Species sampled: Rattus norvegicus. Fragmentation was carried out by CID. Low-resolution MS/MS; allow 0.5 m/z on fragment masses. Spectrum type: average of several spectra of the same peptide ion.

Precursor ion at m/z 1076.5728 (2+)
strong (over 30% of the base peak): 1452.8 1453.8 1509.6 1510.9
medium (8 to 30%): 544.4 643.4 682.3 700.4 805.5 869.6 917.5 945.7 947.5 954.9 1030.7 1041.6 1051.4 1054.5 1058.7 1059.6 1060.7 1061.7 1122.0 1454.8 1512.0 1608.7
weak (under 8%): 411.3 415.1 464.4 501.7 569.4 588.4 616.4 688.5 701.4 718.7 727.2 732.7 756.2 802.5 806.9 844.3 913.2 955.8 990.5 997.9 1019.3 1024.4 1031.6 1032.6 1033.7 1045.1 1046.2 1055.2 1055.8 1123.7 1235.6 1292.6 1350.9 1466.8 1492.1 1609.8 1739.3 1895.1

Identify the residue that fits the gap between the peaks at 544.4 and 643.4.
A gap of 99.0 fits valine (V), residue mass 99.1.

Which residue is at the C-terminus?
Lysine, i.e. K.

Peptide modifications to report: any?
No modifications to list.

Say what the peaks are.
415.1: b4
544.4: b5
588.4: y5
643.4: b6
682.3: b7-H2O
700.4: b7
727.2: y13 2+
802.5: y7
869.6: y16 2+
917.5: y8
945.7: y18-H2O 2+
954.9: y18 2+
1019.3: y19 2+
1030.7: y9
1031.6: y9 isotope
1235.6: b12
1350.9: b13
1452.8: y13
1453.8: y13 isotope
1509.6: y14
1608.7: y15
1609.8: y15 isotope

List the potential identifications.
DEGLEVGPPEVLDTLSQLLK
Certainty: 99%

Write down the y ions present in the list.
y5, y7, y8, y9, y13, y14, y15, y16, y18 and y19.